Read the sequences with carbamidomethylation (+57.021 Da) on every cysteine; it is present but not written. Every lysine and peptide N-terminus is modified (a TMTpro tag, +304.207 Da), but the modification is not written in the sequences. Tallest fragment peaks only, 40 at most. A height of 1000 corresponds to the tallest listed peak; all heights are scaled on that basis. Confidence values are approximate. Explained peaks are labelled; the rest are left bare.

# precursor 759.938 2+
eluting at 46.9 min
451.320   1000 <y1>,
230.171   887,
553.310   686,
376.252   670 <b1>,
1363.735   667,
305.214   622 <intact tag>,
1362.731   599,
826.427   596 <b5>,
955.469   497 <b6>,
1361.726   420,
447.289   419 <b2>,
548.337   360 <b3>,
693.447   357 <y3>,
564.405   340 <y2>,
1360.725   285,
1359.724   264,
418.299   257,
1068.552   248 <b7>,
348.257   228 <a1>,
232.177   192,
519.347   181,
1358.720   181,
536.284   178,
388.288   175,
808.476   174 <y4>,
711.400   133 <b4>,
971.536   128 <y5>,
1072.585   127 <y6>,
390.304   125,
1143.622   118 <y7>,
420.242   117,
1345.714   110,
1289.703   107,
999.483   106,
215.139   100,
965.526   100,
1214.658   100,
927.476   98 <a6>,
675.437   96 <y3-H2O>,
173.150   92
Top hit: AATYDEIK - 99%
Modified residues: only the fixed ones
Elemental formula: C56[13C]14H113N11[15N]4O21
Calculated monoisotopic mass: 1517.8587 Da
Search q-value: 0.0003
Precursor neutral mass: 1517.861 Da

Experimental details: The sample was prepared from Arabidopsis thaliana. Experimental condition: material: seedlings; medium: MS solid medium. Digest: trypsin. Fragment spectra were generated by HCD and measured on Q Exactive HF.